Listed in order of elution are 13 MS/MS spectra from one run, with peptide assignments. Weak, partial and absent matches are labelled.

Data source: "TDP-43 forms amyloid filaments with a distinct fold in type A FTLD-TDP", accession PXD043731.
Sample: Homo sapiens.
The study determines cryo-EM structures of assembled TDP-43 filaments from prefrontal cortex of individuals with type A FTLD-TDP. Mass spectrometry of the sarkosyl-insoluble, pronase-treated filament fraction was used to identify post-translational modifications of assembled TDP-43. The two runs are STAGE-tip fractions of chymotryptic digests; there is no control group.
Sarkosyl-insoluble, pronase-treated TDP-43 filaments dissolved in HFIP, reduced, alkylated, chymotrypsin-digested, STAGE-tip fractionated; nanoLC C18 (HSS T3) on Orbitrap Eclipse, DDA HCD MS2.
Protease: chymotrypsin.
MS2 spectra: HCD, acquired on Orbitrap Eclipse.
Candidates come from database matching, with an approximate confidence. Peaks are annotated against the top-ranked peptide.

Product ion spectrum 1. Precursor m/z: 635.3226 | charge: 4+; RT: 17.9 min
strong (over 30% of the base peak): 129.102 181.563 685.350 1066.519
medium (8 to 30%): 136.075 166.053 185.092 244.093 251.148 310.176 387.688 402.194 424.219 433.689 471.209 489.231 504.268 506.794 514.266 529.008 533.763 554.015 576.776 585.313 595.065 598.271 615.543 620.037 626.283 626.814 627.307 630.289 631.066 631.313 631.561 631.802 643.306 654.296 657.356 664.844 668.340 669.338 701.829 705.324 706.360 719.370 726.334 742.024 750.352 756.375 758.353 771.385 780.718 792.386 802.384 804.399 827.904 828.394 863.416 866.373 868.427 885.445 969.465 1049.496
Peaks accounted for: 136.08 = immonium Y; 310.18 = y2; 402.19 = b4; 424.22 = y3; 489.23 = b5; 533.76 = y9^2; 585.31 = b12^2; 626.28 = y5; 631.07 = prec-NH3^4; 631.31 = prec-NH3^4 13C; 631.56 = prec-NH3^4 13C2; 643.31 = internal-PSKQSN(+0.98); 657.36 = a7; 685.35 = b7; 827.90 = y15^2; 863.42 = y16^2; 969.47 = y8; 1049.50 = y9-NH3; 1066.52 = y9
Candidate peptides:
1. KADSSPVKAGVETTTPSKQSN(+0.98)NKY - 75%
2. KADSSPVKAGVETTTPSKQSNN(+0.98)KY - 10%
Localization is not certain.

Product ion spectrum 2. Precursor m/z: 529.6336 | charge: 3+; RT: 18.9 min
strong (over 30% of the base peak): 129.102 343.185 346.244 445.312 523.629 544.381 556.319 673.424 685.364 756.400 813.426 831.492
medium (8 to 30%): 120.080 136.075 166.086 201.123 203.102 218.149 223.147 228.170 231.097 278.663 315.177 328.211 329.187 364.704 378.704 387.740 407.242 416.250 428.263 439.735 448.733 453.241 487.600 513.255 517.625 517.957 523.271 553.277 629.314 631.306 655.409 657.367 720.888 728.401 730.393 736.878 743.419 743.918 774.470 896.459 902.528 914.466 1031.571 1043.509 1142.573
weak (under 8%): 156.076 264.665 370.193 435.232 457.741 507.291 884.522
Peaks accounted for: 129.10 = y1-H2O; 201.12 = y2-NH3; 203.10 = internal-TE-CO; 218.15 = y2; 228.17 = internal-VK; 231.10 = internal-TE; 278.66 = b5^2; 315.18 = b3; 328.21 = y6-H2O^2; 343.19 = b6^2; 346.24 = y3; 370.19 = b7-NH3^2; 378.70 = b7^2; 387.74 = y7^2; 407.24 = y8-H2O^2; 416.25 = y8^2; 428.26 = b4; 445.31 = y4; 448.73 = b9-H2O^2; 457.74 = b9^2; 513.26 = b10-H2O^2; 523.63 = prec-H2O^3; 544.38 = y5; 556.32 = b5; 655.41 = y6-H2O; 657.37 = a6; 673.42 = y6; 685.36 = b6; 720.89 = b14^2; 728.40 = a7; 743.42 = y14^2; 743.92 = y14^2 13C; 756.40 = b7; 774.47 = y7; 813.43 = b8; 831.49 = y8; 884.52 = y9-H2O; 896.46 = b9-H2O; 902.53 = y9; 914.47 = b9; 1031.57 = y10; 1043.51 = b10; 1142.57 = b11
Candidate peptides:
1. TGRIQEAGTEVVKAK - 99%
PTMs: none

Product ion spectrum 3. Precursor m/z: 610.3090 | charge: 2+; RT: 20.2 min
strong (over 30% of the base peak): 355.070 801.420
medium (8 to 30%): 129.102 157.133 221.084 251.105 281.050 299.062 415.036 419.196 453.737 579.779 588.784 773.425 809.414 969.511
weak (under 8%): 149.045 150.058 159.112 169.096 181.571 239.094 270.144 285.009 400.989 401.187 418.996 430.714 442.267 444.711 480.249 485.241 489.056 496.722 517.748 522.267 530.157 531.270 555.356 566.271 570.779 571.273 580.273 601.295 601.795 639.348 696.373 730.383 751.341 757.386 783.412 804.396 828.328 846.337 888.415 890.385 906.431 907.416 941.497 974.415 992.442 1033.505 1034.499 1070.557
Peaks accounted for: 150.06 = y1; 159.11 = a2; 169.10 = b2-H2O; 251.11 = y2; 270.14 = internal-TAP; 401.19 = y4-H2O; 419.20 = y4; 601.80 = prec-NH3^2; 730.38 = b7; 773.43 = a8; 783.41 = b8-H2O; 801.42 = b8; 969.51 = b10; 1033.51 = y10; 1070.56 = b11
Candidate peptides:
1. SVGRQTTAPATM - 90%
PTMs: none

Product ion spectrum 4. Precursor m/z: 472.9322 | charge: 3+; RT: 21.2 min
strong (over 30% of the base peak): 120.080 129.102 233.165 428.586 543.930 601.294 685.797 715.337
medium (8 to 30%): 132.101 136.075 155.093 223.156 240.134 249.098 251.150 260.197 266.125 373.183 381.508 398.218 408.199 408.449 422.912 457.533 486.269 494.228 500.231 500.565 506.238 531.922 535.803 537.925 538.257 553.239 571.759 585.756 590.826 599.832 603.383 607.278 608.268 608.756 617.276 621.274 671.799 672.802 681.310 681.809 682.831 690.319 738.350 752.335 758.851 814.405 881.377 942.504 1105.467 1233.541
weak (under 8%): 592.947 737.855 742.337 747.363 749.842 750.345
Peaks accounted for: 373.18 = b3; 486.27 = b4; 535.80 = b9^2; 590.83 = b10-H2O^2; 599.83 = b10^2; 601.29 = b5; 603.38 = y5; 715.34 = b6; 814.41 = b7; 942.50 = b8
Candidate peptides:
1. RSEIDNVKKQIS - 99%
PTMs: none

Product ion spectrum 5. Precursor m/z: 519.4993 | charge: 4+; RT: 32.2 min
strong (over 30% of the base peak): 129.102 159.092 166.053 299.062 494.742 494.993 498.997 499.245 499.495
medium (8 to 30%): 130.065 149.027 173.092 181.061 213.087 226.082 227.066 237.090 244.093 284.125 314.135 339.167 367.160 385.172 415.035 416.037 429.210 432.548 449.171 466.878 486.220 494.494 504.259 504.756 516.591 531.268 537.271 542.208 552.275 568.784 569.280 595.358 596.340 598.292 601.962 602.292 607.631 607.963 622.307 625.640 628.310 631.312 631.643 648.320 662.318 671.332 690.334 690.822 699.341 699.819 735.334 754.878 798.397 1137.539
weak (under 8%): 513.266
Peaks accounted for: 159.09 = immonium W; 166.05 = y1; 173.09 = y2-CH4SO; 226.08 = b2-H2O; 227.07 = b2-NH3; 237.09 = y2; 244.09 = b2; 284.13 = internal-PDA; 314.14 = internal-TPD; 339.17 = b3-H2O; 385.17 = y4-CH4SO; 449.17 = y4; 486.22 = y5-CH4SO; 504.26 = b9-H2O^2; 504.76 = b9-NH3^2; 513.27 = b9^2; 542.21 = internal-PAEDE; 568.78 = b10-H2O^2; 569.28 = b10-NH3^2; 595.36 = b5-H2O; 596.34 = b5-NH3; 662.32 = b11-NH3^2; 671.33 = y7-CH4SO; 690.33 = b12-H2O^2; 690.82 = b12-NH3^2; 699.34 = b12^2; 735.33 = y7; 754.88 = b13-NH3^2; 1137.54 = b10-NH3
Candidate peptides:
1. QDIKKPAEDEWGKTPDAM(+15.99) - 90%
PTMs: oxidation on M18

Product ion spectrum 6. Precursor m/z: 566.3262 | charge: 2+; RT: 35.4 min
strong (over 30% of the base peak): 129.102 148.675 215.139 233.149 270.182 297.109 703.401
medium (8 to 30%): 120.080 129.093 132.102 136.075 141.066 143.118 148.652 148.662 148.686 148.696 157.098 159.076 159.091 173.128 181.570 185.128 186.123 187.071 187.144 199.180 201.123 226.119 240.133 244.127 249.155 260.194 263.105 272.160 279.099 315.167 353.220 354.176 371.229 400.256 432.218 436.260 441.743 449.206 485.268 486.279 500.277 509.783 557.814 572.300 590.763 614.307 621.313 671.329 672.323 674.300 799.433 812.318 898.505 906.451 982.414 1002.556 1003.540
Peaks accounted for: 132.10 = y1; 215.14 = y2-H2O; 226.12 = b2-H2O; 233.15 = y2; 244.13 = b2; 315.17 = b3; 485.27 = b5; 500.28 = b10^2; 614.31 = b6; 671.33 = b7; 703.40 = y7; 799.43 = b8; 898.51 = b9; 1002.56 = y10
Candidate peptides:
1. KDAIGEGKVTL as its M+1 isotope - 99%
PTMs: none

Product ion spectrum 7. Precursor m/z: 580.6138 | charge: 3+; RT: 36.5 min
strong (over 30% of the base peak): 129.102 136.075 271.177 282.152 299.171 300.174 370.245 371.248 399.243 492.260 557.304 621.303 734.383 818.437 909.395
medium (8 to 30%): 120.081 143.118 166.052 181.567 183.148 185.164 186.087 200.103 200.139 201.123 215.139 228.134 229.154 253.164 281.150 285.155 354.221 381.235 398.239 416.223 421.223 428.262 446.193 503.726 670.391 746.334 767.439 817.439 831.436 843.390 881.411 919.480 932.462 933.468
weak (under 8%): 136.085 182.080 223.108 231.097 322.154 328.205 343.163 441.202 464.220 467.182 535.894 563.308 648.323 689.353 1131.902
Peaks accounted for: 136.08 = immonium Y; 166.05 = y1; 322.15 = y2; 416.22 = y7^2; 421.22 = y3; 428.26 = y4-CH4SO; 446.19 = b5; 492.26 = y4; 503.73 = b10^2; 557.30 = y5-CH4SO; 621.30 = y5; 670.39 = y6-CH4SO; 734.38 = y6; 746.33 = b8; 767.44 = y7-CH4SO; 831.44 = y7; 909.40 = b9
Candidate peptides:
1. SGETAKGDYPLEAVRM(+15.99) - 99%
PTMs: oxidation on M16

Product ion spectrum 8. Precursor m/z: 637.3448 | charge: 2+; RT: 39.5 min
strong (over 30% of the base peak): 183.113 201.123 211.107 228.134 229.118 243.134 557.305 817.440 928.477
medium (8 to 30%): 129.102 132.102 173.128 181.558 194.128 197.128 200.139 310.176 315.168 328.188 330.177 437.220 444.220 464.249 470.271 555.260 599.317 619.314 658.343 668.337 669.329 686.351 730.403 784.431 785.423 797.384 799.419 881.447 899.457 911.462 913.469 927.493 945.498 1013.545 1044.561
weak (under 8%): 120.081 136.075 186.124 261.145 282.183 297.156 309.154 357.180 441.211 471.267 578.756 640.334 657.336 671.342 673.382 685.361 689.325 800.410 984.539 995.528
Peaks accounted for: 132.10 = y1; 186.12 = internal-GK; 200.14 = internal-VQ-CO; 201.12 = a2; 211.11 = b2-H2O; 228.13 = internal-VQ; 229.12 = b2; 243.13 = y2-H2O; 261.15 = y2; 297.16 = internal-VQS-H2O; 310.18 = b3-H2O; 315.17 = internal-VQS; 328.19 = b3; 330.18 = internal-SGGK; 464.25 = y9-H2O^2; 673.38 = y6; 730.40 = y7; 785.42 = b8; 799.42 = y8-H2O; 800.41 = y8-NH3; 817.44 = y8; 881.45 = b9-H2O; 899.46 = b9; 927.49 = y9-H2O; 928.48 = y9-NH3; 945.50 = y9; 995.53 = b10-NH3; 1044.56 = y10
Candidate peptides:
1. EVVQSGGKNIEL as its M+1 isotope - 99%
PTMs: none

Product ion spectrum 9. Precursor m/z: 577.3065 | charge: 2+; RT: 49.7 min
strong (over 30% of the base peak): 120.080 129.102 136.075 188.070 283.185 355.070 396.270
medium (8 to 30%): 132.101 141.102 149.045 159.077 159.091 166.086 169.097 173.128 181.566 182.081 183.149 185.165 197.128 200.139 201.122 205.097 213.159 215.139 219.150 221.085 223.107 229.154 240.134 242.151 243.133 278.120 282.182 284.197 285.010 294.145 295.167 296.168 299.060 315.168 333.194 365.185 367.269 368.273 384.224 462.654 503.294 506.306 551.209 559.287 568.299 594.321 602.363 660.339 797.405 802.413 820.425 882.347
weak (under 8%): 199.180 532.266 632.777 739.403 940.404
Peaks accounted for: 159.09 = immonium W; 205.10 = y1; 215.14 = a2; 243.13 = b2; 333.19 = y2; 559.29 = y4; 568.30 = prec-NH3^2; 594.32 = b5; 660.34 = y5; 797.41 = y6; 802.41 = b7-H2O; 820.43 = b7
Candidate peptides:
1. ELLHTPEKW as its M+1 isotope - 95%
PTMs: none

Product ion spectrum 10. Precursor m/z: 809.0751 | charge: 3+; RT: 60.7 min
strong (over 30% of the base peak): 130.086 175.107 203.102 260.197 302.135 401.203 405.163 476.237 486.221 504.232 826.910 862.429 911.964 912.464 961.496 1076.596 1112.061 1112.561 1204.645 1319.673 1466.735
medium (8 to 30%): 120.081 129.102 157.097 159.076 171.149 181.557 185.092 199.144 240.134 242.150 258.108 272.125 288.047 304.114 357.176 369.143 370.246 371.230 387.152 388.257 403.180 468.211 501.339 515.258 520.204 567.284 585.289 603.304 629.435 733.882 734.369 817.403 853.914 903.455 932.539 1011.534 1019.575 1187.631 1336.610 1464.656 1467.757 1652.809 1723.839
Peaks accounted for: 120.08 = immonium F; 171.15 = internal-VV-CO; 175.11 = a2; 185.09 = b2-H2O; 199.14 = internal-VV; 203.10 = b2; 242.15 = internal-IQ; 258.11 = internal-AGE; 260.20 = y2; 272.13 = b3-H2O; 302.14 = internal-SDV; 304.11 = internal-TSD; 357.18 = internal-VAGE; 370.25 = y3-H2O; 371.23 = y3-NH3; 387.15 = b4-H2O; 388.26 = y3; 401.20 = internal-SDVV; 403.18 = internal-TSDV; 405.16 = b4; 476.24 = a5; 486.22 = b5-H2O; 501.34 = y4; 504.23 = b5; 520.20 = internal-EFDQ; 585.29 = b6-H2O; 603.30 = b6; 629.44 = y5; 733.88 = y13^2; 826.91 = y15^2; 853.91 = y16-NH3^2; 862.43 = y16^2; 903.46 = y17-NH3^2; 911.96 = y17^2; 912.46 = y17^2 13C; 932.54 = y8; 961.50 = y18^2; 1019.58 = y9; 1076.60 = y10; 1112.06 = y21^2; 1112.56 = y21^2 13C; 1187.63 = y11-NH3; 1204.65 = y11; 1319.67 = y12; 1466.74 = y13; 1652.81 = y15; 1723.84 = y16
Candidate peptides:
1. TTSDVVVAGEFDQGSSSEKIQKL - 99%
PTMs: none

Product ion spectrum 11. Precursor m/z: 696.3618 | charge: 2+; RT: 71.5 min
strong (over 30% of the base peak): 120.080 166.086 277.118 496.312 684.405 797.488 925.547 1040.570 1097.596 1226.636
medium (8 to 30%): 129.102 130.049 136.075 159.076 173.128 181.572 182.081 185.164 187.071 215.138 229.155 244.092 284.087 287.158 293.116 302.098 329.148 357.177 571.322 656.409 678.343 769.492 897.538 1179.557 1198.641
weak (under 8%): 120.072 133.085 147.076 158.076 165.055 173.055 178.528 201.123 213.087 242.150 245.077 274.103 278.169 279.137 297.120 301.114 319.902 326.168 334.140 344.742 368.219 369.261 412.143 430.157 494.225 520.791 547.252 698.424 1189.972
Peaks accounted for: 120.08 = immonium F; 159.08 = internal-GE-CO; 166.09 = y1; 173.06 = internal-DG; 173.13 = internal-SL-CO; 185.16 = a2; 187.07 = internal-GE; 201.12 = internal-SL; 242.15 = internal-LQ; 244.09 = internal-QD; 277.12 = y2-H2O; 284.09 = internal-DGE-H2O; 301.11 = internal-QDG; 302.10 = internal-DGE; 334.14 = y3-H2O; 357.18 = internal-LQD; 369.26 = b3; 430.16 = internal-QDGE; 520.79 = b9^2; 571.32 = b5; 656.41 = a6; 684.41 = b6; 769.49 = a7; 797.49 = b7; 925.55 = b8; 1040.57 = b9; 1097.60 = b10; 1179.56 = y10; 1198.64 = a11; 1226.64 = b11
Candidate peptides:
1. VIRDSLLQDGEF - 99%
PTMs: none

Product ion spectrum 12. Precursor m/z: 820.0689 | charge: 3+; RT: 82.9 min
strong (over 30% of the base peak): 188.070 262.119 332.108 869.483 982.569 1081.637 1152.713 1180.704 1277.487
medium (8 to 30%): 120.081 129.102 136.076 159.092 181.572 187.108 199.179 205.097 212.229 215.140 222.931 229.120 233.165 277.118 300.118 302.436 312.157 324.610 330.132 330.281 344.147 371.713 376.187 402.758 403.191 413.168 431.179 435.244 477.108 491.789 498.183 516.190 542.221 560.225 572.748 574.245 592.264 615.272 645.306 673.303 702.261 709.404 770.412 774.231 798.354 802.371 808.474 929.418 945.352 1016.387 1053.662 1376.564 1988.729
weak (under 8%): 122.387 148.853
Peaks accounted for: 159.09 = immonium W; 205.10 = y1; 215.14 = b2; 262.12 = y2; 300.12 = internal-PSD; 332.11 = internal-DSE; 435.24 = b8^2; 491.79 = b9^2; 516.19 = internal-PSDSE; 770.41 = b7; 869.48 = b8; 982.57 = b9; 1081.64 = b10; 1152.71 = a11; 1180.70 = b11; 1277.49 = y12; 1376.56 = y13
Candidate peptides:
1. TLQRGDVVLVVPSDSEADQDAGW as its M+1 isotope - 90%
PTMs: none

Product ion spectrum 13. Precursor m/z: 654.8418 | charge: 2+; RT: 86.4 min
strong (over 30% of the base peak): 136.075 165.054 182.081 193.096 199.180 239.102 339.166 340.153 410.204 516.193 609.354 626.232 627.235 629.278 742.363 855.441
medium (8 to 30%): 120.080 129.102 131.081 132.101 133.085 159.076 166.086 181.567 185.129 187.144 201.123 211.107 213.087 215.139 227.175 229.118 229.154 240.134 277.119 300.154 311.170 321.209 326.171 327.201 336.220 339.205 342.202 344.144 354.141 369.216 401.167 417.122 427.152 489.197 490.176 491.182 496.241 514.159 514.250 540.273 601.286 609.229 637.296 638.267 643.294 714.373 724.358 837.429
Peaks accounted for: 136.08 = immonium Y; 182.08 = y1; 199.18 = a2; 227.18 = b2; 239.10 = y2; 340.15 = y3; 342.20 = b3; 344.14 = internal-DEV; 401.17 = internal-LDGD; 417.12 = internal-DGDE; 496.24 = b5-H2O; 514.25 = b5; 643.29 = b6; 742.36 = b7; 837.43 = b8-H2O; 855.44 = b8
Candidate peptides:
1. LLDGDEVIITGY as its M+1 isotope - 99%
PTMs: none